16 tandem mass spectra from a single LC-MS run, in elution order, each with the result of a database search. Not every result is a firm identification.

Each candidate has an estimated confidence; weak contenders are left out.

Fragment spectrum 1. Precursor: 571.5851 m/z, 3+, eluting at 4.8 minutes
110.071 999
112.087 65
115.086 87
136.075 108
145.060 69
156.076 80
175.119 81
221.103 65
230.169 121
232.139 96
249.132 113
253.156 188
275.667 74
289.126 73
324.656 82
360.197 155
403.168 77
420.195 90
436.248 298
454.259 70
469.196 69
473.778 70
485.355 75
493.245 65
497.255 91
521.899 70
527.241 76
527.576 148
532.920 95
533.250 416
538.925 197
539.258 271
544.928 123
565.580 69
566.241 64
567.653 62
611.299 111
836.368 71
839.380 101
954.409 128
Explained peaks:
- y1 +R, 175.119
- y2 +G, 232.139
- y3 +Q, 360.197
- y4 +H, 497.255
- y4^2, 249.132
- y5 +N, 611.299
- y7 +NN, 839.380
- y7^2, 420.195
- y8 +D, 954.409
- y8-17^2, 469.196
- b2-98, 436.248
- prec-98^3, 538.925
- prec-18^3, 565.580
- imm H, 110.071
- imm R-17, 112.087
- cleaved tag, 230.169
- prec-98^3+i, 539.258
Rank 1: [+229.1629]-HS[+79.9663]PQDNNNHQGR
Confidence: firm, 99%
Runners-up: none
Mass error: -2.6 ppm
Residues the ladder does not order: H1-Q4

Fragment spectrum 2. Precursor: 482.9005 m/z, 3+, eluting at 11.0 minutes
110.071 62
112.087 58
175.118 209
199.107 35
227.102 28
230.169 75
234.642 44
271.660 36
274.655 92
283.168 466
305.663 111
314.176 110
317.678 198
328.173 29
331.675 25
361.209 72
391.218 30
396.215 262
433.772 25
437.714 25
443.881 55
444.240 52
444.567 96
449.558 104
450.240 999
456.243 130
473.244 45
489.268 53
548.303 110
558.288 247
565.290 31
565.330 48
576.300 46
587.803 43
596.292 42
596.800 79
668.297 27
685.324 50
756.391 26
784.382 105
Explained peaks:
- y1 +R, 175.118
- y3^2 +HR, 234.642
- y4 +P, 565.330
- y4^2, 283.168
- y6^2 +PE, 396.215
- b1 +[+229.1629]-M, 361.209
- b2 +Q, 489.268
- y4-17, 548.303
- y4-17^2, 274.655
- b3-98, 558.288
- b5-98, 784.382
- b8-98^2, 587.803
- prec-98^3, 450.240
- internal PE-28, 199.107
- internal PE, 227.102
- internal PHR, 391.218
- imm H, 110.071
- imm R-17, 112.087
- cleaved tag, 230.169
Rank 1: [+229.1629]-MQS[+79.9663]PEPHRR
Confidence: firm, 99%
Runners-up: none
Mass error: -0.3 ppm
Residues the ladder does not order: P4-E5, H7-R8

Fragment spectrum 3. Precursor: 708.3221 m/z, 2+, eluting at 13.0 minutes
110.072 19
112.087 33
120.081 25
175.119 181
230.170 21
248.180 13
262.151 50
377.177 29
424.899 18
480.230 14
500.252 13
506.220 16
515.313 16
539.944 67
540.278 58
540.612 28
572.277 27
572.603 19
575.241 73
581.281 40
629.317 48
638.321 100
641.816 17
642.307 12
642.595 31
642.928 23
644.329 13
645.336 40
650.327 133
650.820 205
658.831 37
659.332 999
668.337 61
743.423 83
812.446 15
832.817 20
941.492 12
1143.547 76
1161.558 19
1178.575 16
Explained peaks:
- y1 +R, 175.119
- y3 +SD, 377.177
- y4 +E, 506.220
- b2 +[+229.1629]-ER, 515.313
- b4 +LD, 743.423
- y5-98, 575.241
- y8-98^2, 480.230
- b5-98, 812.446
- b6-98, 941.492
- b8-98, 1143.547
- b8-98^2, 572.277
- prec-98^2, 659.332
- imm R-17, 112.087
- cleaved tag, 230.170
Rank 1: [+229.1629]-ERLDS[+79.9663]ESDR
Confidence: firm, 99%
Runners-up: none
Mass error: +0.3 ppm
Residues the ladder does not order: E1-R2, L3-D4, S7-D8

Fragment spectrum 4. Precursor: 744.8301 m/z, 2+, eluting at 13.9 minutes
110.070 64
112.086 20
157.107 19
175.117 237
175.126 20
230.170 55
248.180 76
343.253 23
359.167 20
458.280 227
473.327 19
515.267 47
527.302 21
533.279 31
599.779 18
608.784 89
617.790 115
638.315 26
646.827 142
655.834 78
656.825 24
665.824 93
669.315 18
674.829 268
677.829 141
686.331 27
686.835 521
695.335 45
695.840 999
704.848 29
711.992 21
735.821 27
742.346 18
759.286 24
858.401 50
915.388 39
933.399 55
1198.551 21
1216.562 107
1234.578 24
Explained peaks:
- y1 +R, 175.117
- y4 +RSD, 533.279
- b1 +[+229.1629]-L, 343.253
- b2 +D, 458.280
- y1-18, 157.107
- y3-18, 359.167
- y4-18, 515.267
- y8-98, 933.399
- b3-98, 527.302
- b6-98, 858.401
- b9-98, 1216.562
- b9-98^2, 608.784
- prec-98^2, 695.840
- prec-18^2, 735.821
- imm R-17, 112.086
- cleaved tag, 230.170
Rank 1: [+229.1629]-LDS[+79.9663]ESDRSDR
Confidence: tentative, 55%
Runners-up: [+229.1629]-LDSES[+79.9663]DRSDR (speculative, 25%); [+229.1629]-LDSESDRS[+79.9663]DR (speculative, 20%)
Localization is not certain.

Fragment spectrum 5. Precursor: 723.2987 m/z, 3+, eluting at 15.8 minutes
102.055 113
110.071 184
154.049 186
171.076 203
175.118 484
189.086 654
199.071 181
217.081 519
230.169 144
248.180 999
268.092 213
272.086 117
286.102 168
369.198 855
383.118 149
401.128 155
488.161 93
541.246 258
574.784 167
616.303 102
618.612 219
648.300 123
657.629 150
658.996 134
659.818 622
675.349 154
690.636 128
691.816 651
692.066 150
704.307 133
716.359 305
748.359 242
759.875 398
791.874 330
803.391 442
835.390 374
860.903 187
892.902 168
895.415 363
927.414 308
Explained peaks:
- y1 +R, 175.118
- y3 +GH, 369.198
- y5 +GD, 541.246
- y6 +Y, 704.307
- b4, 648.300
- prec-98^3, 690.636
- imm E, 102.055
- imm H, 110.071
- cleaved tag, 230.169
Rank 1: [+229.1629]-SESDS[+79.9663]SLSM[+15.9949]SQYGDGHR
Confidence: tentative, 60%
Runners-up: [+229.1629]-SESDSS[+79.9663]LSM[+15.9949]SQYGDGHR (speculative, 15%)
Localization is not certain.

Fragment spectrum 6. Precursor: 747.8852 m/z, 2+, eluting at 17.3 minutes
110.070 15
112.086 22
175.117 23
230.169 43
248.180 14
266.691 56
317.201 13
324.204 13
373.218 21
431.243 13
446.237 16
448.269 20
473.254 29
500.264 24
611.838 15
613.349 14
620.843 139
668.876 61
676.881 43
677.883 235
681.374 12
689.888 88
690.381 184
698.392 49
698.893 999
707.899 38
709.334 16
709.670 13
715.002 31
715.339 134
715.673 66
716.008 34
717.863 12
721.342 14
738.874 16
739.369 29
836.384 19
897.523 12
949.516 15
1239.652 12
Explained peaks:
- y1 +R, 175.117
- y3 +PT, 373.218
- y8, 897.523
- b1 +[+229.1629]-S, 317.201
- b2 +N, 431.243
- b3-98, 500.264
- b4-98, 613.349
- b10-98^2, 611.838
- prec-98^2, 698.893
- prec-18^2, 738.874
- prec-17^2, 739.369
- imm R-17, 112.086
- cleaved tag, 230.169
Rank 1: [+229.1629]-SNS[+79.9663]LSAPRPTR
Confidence: good, 95%
Runners-up: none
Mass error: +0.3 ppm
Residues the ladder does not order: L4-R8, P9-T10

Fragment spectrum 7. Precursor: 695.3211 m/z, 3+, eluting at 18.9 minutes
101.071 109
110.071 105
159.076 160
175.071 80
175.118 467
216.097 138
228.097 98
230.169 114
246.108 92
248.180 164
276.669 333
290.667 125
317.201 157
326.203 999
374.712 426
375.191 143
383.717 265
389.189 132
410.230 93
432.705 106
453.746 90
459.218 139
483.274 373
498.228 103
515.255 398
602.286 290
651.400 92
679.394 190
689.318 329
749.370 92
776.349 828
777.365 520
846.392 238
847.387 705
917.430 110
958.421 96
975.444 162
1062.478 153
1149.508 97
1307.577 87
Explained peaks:
- y1 +R, 175.118
- y4 +PQD, 515.255
- y5 +S, 602.286
- y6 +S, 689.318
- y7 +S, 776.349
- y8 +A, 847.387
- y9 +Q, 975.444
- y10 +S, 1062.478
- y11 +S, 1149.508
- y13 +SA, 1307.577
- b1 +[+229.1629]-S, 317.201
- b5, 777.365
- y4-17, 498.228
- y9-17, 958.421
- b3-98, 483.274
- b5-98, 679.394
- b6-18, 846.392
- b7-18, 917.430
- internal SA, 159.076
- internal SS, 175.071
- internal SQ, 216.097
- internal SAS-18, 228.097
- internal SAS, 246.108
- imm Q, 101.071
- cleaved tag, 230.169
Rank 1: [+229.1629]-SPS[+79.9663]PVSASSQASSSPQDR
Confidence: firm, 98%
Runners-up: none
Mass error: -0.3 ppm
Residues the ladder does not order: P2-V5, S6-A7, P15-D17

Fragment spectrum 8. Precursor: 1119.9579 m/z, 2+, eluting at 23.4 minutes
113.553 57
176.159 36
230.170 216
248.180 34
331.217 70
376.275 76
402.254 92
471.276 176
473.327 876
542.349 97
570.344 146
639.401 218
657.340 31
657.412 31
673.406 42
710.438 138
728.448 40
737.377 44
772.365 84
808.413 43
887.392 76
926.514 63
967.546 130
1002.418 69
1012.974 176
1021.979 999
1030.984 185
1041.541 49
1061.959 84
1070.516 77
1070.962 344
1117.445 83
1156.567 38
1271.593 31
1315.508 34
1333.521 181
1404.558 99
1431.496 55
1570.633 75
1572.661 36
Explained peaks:
- y1 +K[+229.1629], 376.275
- y2 +P, 473.327
- y4 +PS[+79.9663], 737.377
- y5 +A, 808.413
- b1 +[+229.1629]-T, 331.217
- b2 +A, 402.254
- b11, 1431.496
- y3-98, 542.349
- y4-98, 639.401
- y5-98, 710.438
- y7-98, 926.514
- y8-98, 1041.541
- y9-98, 1156.567
- y10-98, 1271.593
- b3-98, 471.276
- b5-98, 657.340
- b6-98, 772.365
- b7-98, 887.392
- b8-98, 1002.418
- b9-98, 1117.445
- b11-98, 1333.521
- b12-98, 1404.558
- prec-98^2, 1070.962
- cleaved tag, 230.170
Rank 1: [+229.1629]-TAS[+79.9663]GEDDDDTDAPS[+79.9663]PK[+229.1629]
Confidence: firm, 99%
Runners-up: none
Mass error: -0.3 ppm
Residues the ladder does not order: S3-D11, P13-S14

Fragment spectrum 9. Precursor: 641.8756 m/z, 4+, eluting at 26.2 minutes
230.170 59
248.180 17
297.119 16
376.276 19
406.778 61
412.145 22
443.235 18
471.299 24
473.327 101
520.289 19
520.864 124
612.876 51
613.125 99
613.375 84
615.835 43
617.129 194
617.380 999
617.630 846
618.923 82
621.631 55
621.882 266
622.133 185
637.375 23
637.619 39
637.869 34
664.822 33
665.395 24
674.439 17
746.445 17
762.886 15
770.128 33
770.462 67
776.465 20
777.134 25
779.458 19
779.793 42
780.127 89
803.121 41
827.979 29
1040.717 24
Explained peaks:
- y1 +K[+229.1629], 376.276
- y2 +P, 473.327
- y5 +PIK[+229.1629], 1040.717
- y5^2, 520.864
- y7^2 +PV, 618.923
- y10^2 +EC[+57.0215]E, 827.979
- b4^2, 520.289
- b6^2 +C[+57.0215]E, 664.822
- b8^2 +PV, 762.886
- y8-18^2, 674.439
- b3-98^2, 406.778
- b4-98^2, 471.299
- b6-98^2, 615.835
- prec-98^4, 617.380
- prec-18^4, 637.375
- prec-17^4, 637.619
- cleaved tag, 230.170
- prec-98^4+i, 617.630
- prec-17^4+i, 637.869
Rank 1: [+229.1629]-RK[+229.1629]S[+79.9663]EC[+57.0215]EPVPIK[+229.1629]PK[+229.1629]
Confidence: firm, 99%
Runners-up: none
Mass error: +0.0 ppm
Residues the ladder does not order: R1-S3, C5-E6, P7-V8, P9-K11

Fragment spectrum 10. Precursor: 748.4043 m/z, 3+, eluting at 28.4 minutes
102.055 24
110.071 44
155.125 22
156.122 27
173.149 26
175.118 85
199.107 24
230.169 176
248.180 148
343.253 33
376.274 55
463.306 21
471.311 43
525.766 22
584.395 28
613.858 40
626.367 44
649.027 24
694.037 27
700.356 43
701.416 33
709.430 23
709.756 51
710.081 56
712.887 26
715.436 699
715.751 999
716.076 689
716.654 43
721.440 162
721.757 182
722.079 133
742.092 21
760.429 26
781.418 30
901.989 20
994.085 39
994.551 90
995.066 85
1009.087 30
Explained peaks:
- y1 +K[+229.1629], 376.274
- y2 +S, 463.306
- y3 +Y, 626.367
- y6^2 +QK[+229.1629]D, 613.858
- b1 +[+229.1629]-L, 343.253
- b2 +Q, 471.311
- b3 +L, 584.395
- y8-98^2, 712.887
- y9-98^2, 781.418
- y11-98^2, 901.989
- b9-98^2, 760.429
- prec-98^3, 715.751
- imm E, 102.055
- imm H, 110.071
- cleaved tag, 230.169
Rank 1: [+229.1629]-LQLHES[+79.9663]QK[+229.1629]DYSK[+229.1629]
Confidence: firm, 99%
Runners-up: none
Mass error: -2.5 ppm
Residues the ladder does not order: H4-S6, Q7-D9

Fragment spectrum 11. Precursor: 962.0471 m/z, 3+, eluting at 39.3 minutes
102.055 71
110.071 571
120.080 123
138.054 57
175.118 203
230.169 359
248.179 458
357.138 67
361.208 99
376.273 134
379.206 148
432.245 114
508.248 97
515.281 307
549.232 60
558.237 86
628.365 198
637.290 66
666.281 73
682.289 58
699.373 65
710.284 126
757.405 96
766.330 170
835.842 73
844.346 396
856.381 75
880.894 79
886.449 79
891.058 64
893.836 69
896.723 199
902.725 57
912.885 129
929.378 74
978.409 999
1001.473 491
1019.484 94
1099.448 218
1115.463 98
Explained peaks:
- y1 +R, 175.118
- y3 +GF, 379.206
- y4 +E, 508.248
- y5 +E, 637.290
- y6 +E, 766.330
- y8 +PD, 978.409
- y9 +H, 1115.463
- y9^2, 558.237
- b1 +[+229.1629]-M, 361.208
- b2 +A, 432.245
- b7, 1099.448
- y9-18^2, 549.232
- y11-98^2, 666.281
- y15-98^2, 844.346
- b3-98, 515.281
- b4-98, 628.365
- b5-98, 757.405
- b6-98, 886.449
- b7-98, 1001.473
- prec-98^3, 929.378
- internal DPSG, 357.138
- imm E, 102.055
- imm H, 110.071
- imm F, 120.080
- cleaved tag, 230.169
Rank 1: [+229.1629]-MAT[+79.9663]IEEDPSGDS[+79.9663]FHPDEEEGFR
Confidence: good, 90%
Runners-up: [+229.1629]-MAT[+79.9663]IEEDPS[+79.9663]GDSFHPDEEEGFR (speculative, 10%)
Localization is not certain.
Mass error: +0.3 ppm
Residues the ladder does not order: T3-D7, P8-F13, P15-D16, G20-F21

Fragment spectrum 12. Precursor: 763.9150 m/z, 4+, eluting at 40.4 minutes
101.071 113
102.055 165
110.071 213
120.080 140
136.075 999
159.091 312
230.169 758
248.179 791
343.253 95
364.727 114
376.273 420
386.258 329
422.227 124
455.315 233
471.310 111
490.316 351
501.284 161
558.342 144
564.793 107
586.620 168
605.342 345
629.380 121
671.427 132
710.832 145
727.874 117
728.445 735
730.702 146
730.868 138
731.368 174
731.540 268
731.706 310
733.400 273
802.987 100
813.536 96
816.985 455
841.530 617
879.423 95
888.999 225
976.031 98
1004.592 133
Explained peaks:
- y1 +K[+229.1629], 376.273
- y2 +N, 490.316
- y3 +D, 605.342
- y4 +Q, 733.400
- y10^2, 710.832
- b1 +[+229.1629]-I, 343.253
- b2 +Q, 471.310
- b3 +S, 558.342
- b4 +L, 671.427
- b5 +G, 728.445
- b6 +L, 841.530
- b7 +Y, 1004.592
- b11^2, 816.985
- y5-18^2, 422.227
- y8-98^2, 564.793
- y12-98^2, 888.999
- y14-98^2, 976.031
- a6, 813.536
- internal PK[+229.1629], 455.315
- internal SSPK[+229.1629], 629.380
- imm Q, 101.071
- imm Y, 136.075
- cleaved tag, 230.169
Rank 1: [+229.1629]-IQSLGLYSSPK[+229.1629]PPS[+79.9663]PTQQDNK[+229.1629]
Confidence: fair, 80%
Runners-up: [+229.1629]-IQSLGLYSSPK[+229.1629]PPSPT[+79.9663]QQDNK[+229.1629] (speculative, 20%)
Localization is not certain.

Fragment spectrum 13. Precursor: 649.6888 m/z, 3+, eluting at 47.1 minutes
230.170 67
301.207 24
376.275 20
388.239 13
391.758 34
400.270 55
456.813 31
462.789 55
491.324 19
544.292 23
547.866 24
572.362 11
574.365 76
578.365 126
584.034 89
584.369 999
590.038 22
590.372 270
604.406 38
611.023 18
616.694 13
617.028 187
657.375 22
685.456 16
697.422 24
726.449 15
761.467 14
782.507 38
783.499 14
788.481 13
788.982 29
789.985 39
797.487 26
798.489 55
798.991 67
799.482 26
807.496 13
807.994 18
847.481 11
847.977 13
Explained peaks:
- y1 +K[+229.1629], 376.275
- y5^2, 400.270
- y6^2 +L, 456.813
- b1 +[+229.1629]-A, 301.207
- b2 +S, 388.239
- y4-17, 685.456
- y5-17, 782.507
- y5-17^2, 391.758
- y7-98^2, 491.324
- y8-98^2, 547.866
- y9-98^2, 604.406
- b4-98, 544.292
- b5-98, 657.375
- prec-98^3, 617.028
- cleaved tag, 230.170
Rank 1: [+229.1629]-ASSS[+79.9663]LLS[+79.9663]LPGLRK[+229.1629]
Confidence: tentative, 50%
Runners-up: [+229.1629]-ASS[+79.9663]SLLS[+79.9663]LPGLRK[+229.1629] (tentative, 45%)
Localization is not certain.

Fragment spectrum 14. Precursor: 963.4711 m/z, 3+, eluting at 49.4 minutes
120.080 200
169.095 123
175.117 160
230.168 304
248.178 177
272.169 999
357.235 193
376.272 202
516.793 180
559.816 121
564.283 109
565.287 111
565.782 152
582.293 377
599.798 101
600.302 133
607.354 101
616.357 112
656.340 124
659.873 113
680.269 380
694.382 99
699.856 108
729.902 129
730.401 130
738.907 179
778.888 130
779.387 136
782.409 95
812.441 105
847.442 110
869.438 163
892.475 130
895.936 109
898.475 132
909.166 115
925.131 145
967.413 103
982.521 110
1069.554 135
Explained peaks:
- y1 +R, 175.117
- y2 +P, 272.169
- y6, 680.269
- y9 +SSL, 967.413
- b6^2, 565.287
- y6-98, 582.293
- y8-98, 782.409
- y9-98, 869.438
- y10-98, 982.521
- y11-98, 1069.554
- b3-98^2, 357.235
- b7-98^2, 559.816
- b7-18^2, 599.798
- b8-98^2, 616.357
- b8-18^2, 656.340
- b9-98^2, 659.873
- b9-18^2, 699.856
- b11-98^2, 738.907
- b11-18^2, 778.888
- b11-17^2, 779.387
- b12-98^2, 812.441
- b13-18^2, 895.936
- imm F, 120.080
- cleaved tag, 230.168
- b7-18^2+i, 600.302
Rank 1: [+229.1629]-K[+229.1629]GS[+79.9663]FGNSLSSAFSLSSLPGSS[+79.9663]PR
Confidence: good, 90%
Runners-up: [+229.1629]-K[+229.1629]GS[+79.9663]FGNSLSSAFSLSSLPGS[+79.9663]SPR (speculative, 5%)
Localization is not certain.
Mass error: -0.3 ppm
Residues the ladder does not order: K1-N6, S7-L14, S15-L17, P18-S21

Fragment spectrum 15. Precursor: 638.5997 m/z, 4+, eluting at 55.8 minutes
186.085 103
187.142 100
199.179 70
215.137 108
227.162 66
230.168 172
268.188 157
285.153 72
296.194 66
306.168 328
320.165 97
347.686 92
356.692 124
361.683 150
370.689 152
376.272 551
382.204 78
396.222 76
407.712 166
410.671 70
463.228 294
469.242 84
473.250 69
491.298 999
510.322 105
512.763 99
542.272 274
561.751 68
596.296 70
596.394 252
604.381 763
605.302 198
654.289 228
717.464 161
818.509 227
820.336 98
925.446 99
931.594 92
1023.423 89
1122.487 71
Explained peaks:
- y1 +K[+229.1629], 376.272
- y2 +D, 491.298
- y3 +L, 604.381
- y4 +L, 717.464
- y5 +T, 818.509
- y6 +L, 931.594
- b3 +[+229.1629]-DGA, 473.250
- b8, 1023.423
- b9 +V, 1122.487
- b4-98, 542.272
- b6-18, 820.336
- b8-98, 925.446
- internal GQ, 186.085
- internal IT-28, 187.142
- internal IT, 215.137
- internal GQV, 285.153
- cleaved tag, 230.168
Rank 1: [+229.1629]-DGAS[+79.9663]PTGQVNAITVLTLLDK[+229.1629]
Confidence: firm, 99%
Runners-up: none
Mass error: -0.6 ppm
Residues the ladder does not order: D1-A3, S4-Q8, N10-V14

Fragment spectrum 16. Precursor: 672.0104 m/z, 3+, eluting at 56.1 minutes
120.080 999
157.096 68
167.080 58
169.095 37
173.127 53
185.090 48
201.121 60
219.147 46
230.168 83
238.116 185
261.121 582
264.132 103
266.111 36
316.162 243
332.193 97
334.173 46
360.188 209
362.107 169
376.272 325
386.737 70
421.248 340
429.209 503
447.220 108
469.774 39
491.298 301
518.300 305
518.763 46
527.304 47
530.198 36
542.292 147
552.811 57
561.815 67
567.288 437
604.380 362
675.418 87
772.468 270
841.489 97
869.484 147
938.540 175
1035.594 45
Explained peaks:
- y1 +K[+229.1629], 376.272
- y2 +D, 491.298
- y3 +L, 604.380
- y4 +A, 675.418
- y5 +P, 772.468
- y5^2, 386.737
- y7^2 +PS[+79.9663], 518.763
- y8^2 +P, 567.288
- b2 +[+42.0106]-AF, 261.121
- b3 +V, 360.188
- b4 +S, 447.220
- y6-98, 841.489
- y6-98^2, 421.248
- y7-98, 938.540
- y7-98^2, 469.774
- y8-98, 1035.594
- y8-98^2, 518.300
- y9-98^2, 561.815
- b4-18, 429.209
- b5-18, 542.292
- a3, 332.193
- internal SP-28, 157.096
- internal SP-18, 167.080
- internal PA, 169.095
- internal SL-28, 173.127
- internal SP, 185.090
- internal SL, 201.121
- internal FVS-18, 316.162
- internal FVS, 334.173
- internal PPS[+79.9663], 362.107
- internal PPS[+79.9663]PA, 530.198
- imm F, 120.080
- cleaved tag, 230.168
Rank 1: [+42.0106]-AFVSLFSSPPS[+79.9663]PALDK[+229.1629]
Confidence: firm, 99%
Runners-up: none
Mass error: +1.5 ppm
Residues the ladder does not order: A1-F2, L5-S8, P10-S11

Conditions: The specimen is from Danio rerio. The study asks how loss of the fatty acid elongase elovl6 rewires lipid and glucose metabolism in zebrafish liver. Livers of wild-type and elovl6 knockout fish (three fish pooled per sample, three samples per genotype) were analysed by transcriptomics, TMT proteomics and TMT phosphoproteomics. These runs are high-pH fractions of one TMT-labelled, phosphopeptide-enriched pool holding both genotypes. Liver lysis in 8 M urea, trypsin digestion, TMT labelling and pooling, high-pH reverse-phase fractionation into 6 fractions, IMAC phosphopeptide enrichment; nanoLC (EASY-nLC 1000) Q Exactive Plus DDA, HCD. Enzymatic digestion was performed using trypsin. Which instrument and fragmentation? Q Exactive Plus and HCD.